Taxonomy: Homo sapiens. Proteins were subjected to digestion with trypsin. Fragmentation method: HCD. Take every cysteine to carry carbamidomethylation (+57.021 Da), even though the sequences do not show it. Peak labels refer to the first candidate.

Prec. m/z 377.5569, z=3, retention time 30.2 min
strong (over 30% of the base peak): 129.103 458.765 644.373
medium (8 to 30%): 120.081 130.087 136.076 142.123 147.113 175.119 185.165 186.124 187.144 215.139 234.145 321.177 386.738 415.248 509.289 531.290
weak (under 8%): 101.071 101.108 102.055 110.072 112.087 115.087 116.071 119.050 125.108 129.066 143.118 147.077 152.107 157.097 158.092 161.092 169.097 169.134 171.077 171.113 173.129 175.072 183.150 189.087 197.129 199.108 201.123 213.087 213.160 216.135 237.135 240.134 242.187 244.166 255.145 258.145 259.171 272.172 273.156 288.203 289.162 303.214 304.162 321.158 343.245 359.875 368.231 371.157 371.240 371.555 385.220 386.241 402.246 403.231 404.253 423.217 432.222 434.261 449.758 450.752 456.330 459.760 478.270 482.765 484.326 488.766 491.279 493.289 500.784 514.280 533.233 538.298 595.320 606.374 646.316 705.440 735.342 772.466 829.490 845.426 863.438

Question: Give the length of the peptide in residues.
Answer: It contains 10 residues.

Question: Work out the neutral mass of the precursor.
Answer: Subtract 1.00728 from the m/z and multiply the result by 3: 1129.649 Da.

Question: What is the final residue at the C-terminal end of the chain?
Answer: Arginine, written R.

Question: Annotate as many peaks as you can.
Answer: 101.108 imm(K); 102.055 imm(E); 112.087 imm(R-NH3); 158.092 y1-NH3; 175.119 y1; 187.144 a2; 197.129 b2-H2O; 215.139 b2; 255.145 SGK-H2O internal; 273.156 SGK internal; 288.203 y2; 371.555 parent-H2O 3+; 385.220 y3-NH3; 386.241 SGKL internal; 386.738 y6 2+; 402.246 y3; 415.248 y7 2+; 449.758 y8-H2O 2+; 458.765 y8 2+; 509.289 y9 2+; 531.290 y4; 644.373 y5; 772.466 y6; 829.490 y7

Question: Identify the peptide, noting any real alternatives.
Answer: LTSGKLENLR, probability 99%

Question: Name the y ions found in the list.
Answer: y1, y2, y3, y4, y5, y6, y7, y8 and y9.